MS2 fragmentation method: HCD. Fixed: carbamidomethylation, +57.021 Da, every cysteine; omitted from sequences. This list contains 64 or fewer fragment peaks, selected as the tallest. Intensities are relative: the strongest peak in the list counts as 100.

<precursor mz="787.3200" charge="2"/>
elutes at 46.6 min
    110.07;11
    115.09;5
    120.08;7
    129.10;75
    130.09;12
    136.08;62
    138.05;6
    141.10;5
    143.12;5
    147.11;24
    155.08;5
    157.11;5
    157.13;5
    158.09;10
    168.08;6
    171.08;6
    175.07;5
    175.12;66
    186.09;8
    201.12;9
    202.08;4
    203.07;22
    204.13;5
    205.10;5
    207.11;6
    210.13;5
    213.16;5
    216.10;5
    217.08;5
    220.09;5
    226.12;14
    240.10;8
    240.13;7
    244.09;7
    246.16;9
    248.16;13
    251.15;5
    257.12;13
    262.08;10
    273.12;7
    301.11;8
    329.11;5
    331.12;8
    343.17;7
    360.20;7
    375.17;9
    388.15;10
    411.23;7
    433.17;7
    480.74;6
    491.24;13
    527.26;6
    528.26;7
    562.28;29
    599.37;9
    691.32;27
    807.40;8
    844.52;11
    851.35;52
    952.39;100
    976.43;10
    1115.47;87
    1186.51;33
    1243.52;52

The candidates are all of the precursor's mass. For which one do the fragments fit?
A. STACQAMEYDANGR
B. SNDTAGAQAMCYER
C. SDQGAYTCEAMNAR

C = SDQGAYTCEAMNAR. Looking at matched b and y ions, we get 1 for A, 2 for B and 14 for C.

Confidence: 0.99
Labelled peaks:
m/z 136.08: immonium Y
m/z 157.11: y1-H2O
m/z 158.09: y1-NH3
m/z 175.07: a2
m/z 175.12: y1
m/z 186.09: int. QG
m/z 203.07: b2
m/z 216.10: int. DQ-CO
m/z 244.09: int. DQ
m/z 246.16: y2
m/z 257.12: int. QGA
m/z 262.08: int. TC
m/z 301.11: int. DQG
m/z 331.12: b3
m/z 343.17: y3-NH3
m/z 360.20: y3
m/z 388.15: b4
m/z 491.24: y4
m/z 562.28: y5
m/z 691.32: y6
m/z 851.35: y7
m/z 952.39: y8
m/z 1115.47: y9
m/z 1186.51: y10
m/z 1243.52: y11